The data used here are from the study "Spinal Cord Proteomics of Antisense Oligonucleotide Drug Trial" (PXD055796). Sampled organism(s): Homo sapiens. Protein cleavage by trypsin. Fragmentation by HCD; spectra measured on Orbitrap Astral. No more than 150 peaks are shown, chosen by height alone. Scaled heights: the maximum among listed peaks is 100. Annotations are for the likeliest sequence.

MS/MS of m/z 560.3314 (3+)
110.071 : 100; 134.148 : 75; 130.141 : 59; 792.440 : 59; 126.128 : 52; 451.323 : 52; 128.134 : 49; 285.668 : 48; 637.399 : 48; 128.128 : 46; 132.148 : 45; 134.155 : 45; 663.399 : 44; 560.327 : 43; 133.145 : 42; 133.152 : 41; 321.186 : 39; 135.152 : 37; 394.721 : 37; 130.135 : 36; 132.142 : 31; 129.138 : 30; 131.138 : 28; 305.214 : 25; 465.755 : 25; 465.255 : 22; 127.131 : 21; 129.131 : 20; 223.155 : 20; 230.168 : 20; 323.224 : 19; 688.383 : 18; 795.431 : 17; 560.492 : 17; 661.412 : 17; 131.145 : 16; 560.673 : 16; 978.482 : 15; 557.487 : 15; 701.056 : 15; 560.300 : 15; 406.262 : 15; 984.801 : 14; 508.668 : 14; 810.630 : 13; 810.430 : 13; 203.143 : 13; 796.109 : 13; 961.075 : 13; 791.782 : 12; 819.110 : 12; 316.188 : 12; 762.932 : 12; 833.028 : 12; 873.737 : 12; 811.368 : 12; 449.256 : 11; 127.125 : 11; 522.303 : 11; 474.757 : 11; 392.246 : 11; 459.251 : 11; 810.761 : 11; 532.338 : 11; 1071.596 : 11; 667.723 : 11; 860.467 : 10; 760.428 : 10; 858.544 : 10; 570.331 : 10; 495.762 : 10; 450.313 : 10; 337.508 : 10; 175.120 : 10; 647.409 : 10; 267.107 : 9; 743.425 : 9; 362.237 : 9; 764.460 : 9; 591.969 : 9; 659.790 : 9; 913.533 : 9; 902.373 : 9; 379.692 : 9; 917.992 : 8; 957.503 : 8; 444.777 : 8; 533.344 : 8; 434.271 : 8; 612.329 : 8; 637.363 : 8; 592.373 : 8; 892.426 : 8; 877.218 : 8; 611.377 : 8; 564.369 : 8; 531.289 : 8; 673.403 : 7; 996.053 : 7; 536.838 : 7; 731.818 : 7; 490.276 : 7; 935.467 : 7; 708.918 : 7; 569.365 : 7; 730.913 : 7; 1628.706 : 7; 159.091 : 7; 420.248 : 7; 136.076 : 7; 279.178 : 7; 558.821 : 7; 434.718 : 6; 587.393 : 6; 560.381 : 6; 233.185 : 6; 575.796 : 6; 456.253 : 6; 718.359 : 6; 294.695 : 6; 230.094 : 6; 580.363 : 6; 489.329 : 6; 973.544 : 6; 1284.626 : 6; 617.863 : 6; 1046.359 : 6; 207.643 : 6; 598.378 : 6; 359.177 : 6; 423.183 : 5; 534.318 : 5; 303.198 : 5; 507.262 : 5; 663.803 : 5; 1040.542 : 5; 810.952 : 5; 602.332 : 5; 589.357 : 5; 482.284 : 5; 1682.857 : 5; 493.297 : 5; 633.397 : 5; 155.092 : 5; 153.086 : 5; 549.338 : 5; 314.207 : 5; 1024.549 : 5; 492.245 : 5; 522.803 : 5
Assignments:
* 451.323 = y1
* 637.399 = y2
* 392.246 = b1
* 493.297 = b2
* 592.373 = b3
* 663.399 = b4
* 792.440 = b5
* 465.255 = b6++
* 456.253 = b6-H2O++
* 564.369 = a3
* 560.327 = parent+++
* 110.071 = immonium H
* 159.091 = immonium W
* 305.214 = tag ion
* 126.128 = reporter ion
* 127.125 = reporter ion
* 127.131 = reporter ion
* 128.128 = reporter ion
* 128.134 = reporter ion
* 129.131 = reporter ion
* 129.138 = reporter ion
* 130.135 = reporter ion
* 130.141 = reporter ion
* 131.138 = reporter ion
* 131.145 = reporter ion
* 132.142 = reporter ion
* 132.148 = reporter ion
* 133.145 = reporter ion
* 133.152 = reporter ion
* 134.148 = reporter ion
* 134.155 = reporter ion
* 135.152 = reporter ion
* 465.755 = b6++ M+1
Possible sequences:
* [TMTpro]-STVAEHLWK[TMTpro] (99%)
Modified residues: a TMTpro tag on the N-terminus and a TMTpro tag on K9
Monoisotopic mass: 1677.9699 Da
Mass error: +1.4 ppm
Cleavages seen: 8 of 8
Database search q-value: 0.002
Protein: Gamma-tubulin complex component 4 (TUBGCP4, Q9UGJ1)
Residues: 334-342
Organism: Homo sapiens
Order taken from the database: none